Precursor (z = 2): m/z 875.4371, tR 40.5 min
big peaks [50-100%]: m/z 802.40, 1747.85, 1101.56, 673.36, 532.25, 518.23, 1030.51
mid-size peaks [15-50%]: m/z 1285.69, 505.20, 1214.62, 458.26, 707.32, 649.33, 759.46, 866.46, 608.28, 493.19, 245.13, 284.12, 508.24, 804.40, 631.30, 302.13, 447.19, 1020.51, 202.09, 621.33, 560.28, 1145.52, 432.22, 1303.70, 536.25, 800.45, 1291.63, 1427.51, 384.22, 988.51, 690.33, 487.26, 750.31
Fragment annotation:
mz,ion
432.22,y4
560.28,y5 +Q
673.36,y6 +L
802.40,y7 +E
1030.51,y9 +DL
1101.56,y10 +A
1214.62,y11 +L
1285.69,y12 +A
302.13,b3 +EAT
649.33,b6 +YAL
447.19,b4-18
518.23,b5-18
631.30,b6-18
Match: EATYALADLELQAEGR, probability 99%
Molecular formula: C75H120N20O28 | Precursor mass error: +0.9 ppm | Backbone bonds with an ion: 9 of 15 | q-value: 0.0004 | Protein match: Uncharacterized protein (CHLRE_02g076150v5, A0A2K3E074) | Protein positions: 379-394 | Order taken from the database: E1-T3, D8-L9, A13-R16

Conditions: The sample material stems from Chlamydomonas reinhardtii. Conditions of this sample: material: purified mitochondria; extract: immunoprecipitation eluate. The digestion used trypsin. Spectra from Q Exactive.